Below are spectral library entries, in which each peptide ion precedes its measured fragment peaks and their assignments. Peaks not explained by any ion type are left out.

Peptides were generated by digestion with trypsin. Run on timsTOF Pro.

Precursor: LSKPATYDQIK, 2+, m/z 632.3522
(260.200 2) <y2>
(329.219 3) <b3>
(371.231 3) <y3-NH3>
(388.256 3) <y3>
(408.266 2) <b4-H2O>
(433.207 2) <PATY internal>
(479.299 2) <b5-H2O>
(493.750 1) <b9-H2O^2>
(503.283 7) <y4>
(548.235 6) <PATYD internal>
(575.813 5) <y10^2>
(580.344 2) <b6-H2O>
(623.345 2) <prec-H2O^2>
(666.352 8) <y5>
(676.293 12) <PATYDQ internal>
(743.418 3) <b7-H2O>
(750.373 2) <y6-NH3>
(761.423 1) <b7>
(767.394 11) <y6>
(820.422 1) <y7-H2O>
(821.399 1) <y7-NH3>
(838.433 16) <y7>
(858.438 1) <b8-H2O>
(876.453 3) <b8>
(917.479 12) <y8-H2O>
(935.486 100) <y8>
(1004.508 6) <b9>
(1045.563 4) <y9-H2O>
(1063.585 22) <y9>
(1263.698 22) <prec>
Assignment confidence: secure

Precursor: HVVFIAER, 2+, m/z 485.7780
(209.143 8) <a2>
(314.171 2) <IAE internal>
(318.197 8) <b3-H2O>
(336.207 4) <b3>
(358.173 8) <y3-NH3>
(375.197 4) <y3>
(431.264 2) <VFIA internal>
(470.280 2) <y4-H2O>
(488.286 11) <y4>
(635.351 43) <y5>
(734.422 100) <y6>
(833.490 59) <y7>
Assignment confidence: secure

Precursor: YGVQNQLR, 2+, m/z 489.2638
(288.204 8) <y2>
(399.238 5) <y3-NH3>
(416.263 7) <y3>
(480.754 2) <prec-NH3^2>
(513.279 5) <y4-NH3>
(530.304 44) <y4>
(562.264 2) <b5>
(641.339 28) <y5-NH3>
(658.365 83) <y5>
(740.411 2) <y6-NH3>
(757.435 22) <y6>
(797.432 15) <y7-NH3>
(814.456 100) <y7>
Assignment confidence: secure